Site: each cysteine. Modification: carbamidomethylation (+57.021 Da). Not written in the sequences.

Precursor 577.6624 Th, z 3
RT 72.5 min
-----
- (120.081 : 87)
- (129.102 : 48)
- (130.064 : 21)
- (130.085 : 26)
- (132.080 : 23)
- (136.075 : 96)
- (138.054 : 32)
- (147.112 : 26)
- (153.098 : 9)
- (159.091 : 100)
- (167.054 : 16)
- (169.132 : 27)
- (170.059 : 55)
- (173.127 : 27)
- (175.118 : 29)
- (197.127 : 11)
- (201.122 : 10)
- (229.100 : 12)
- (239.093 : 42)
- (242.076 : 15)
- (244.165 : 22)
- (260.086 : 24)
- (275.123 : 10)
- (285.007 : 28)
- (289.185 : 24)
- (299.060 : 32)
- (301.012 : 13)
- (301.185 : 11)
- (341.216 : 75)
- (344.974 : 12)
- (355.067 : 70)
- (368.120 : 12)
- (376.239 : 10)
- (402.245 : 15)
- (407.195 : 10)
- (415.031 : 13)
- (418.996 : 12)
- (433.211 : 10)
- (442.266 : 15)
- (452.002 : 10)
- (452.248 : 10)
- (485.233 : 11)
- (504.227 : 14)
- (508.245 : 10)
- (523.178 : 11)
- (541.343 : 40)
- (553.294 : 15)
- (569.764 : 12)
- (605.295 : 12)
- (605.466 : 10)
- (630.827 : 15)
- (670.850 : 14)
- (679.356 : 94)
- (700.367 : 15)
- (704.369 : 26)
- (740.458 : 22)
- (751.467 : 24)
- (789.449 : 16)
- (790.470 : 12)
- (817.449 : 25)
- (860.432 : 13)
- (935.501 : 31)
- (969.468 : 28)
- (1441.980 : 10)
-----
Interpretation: YRIDGVLYPVLTPPK [very strong]
PTMs: none
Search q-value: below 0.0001
From protein: protein-secreting ATPase (gspE, A0A0K2GD48)
Protein positions: 257-271
Marked peaks: y(1)-H2O+ = 129.102, y(1)-NH3+ = 130.085, imm. Y = 136.075, y(1)+ = 147.112, y(2)+ = 244.165, y(3)+ = 341.216, y(7)++ = 376.239, y(4)+ = 442.266, b(5)+ = 605.295, b(6)+ = 704.369, y(7)+ = 751.467, b(7)+ = 817.449

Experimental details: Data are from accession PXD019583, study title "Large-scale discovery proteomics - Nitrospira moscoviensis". Sample from Nitrospira moscoviensis. Protease for the digest: trypsin. Acquired on Q Exactive.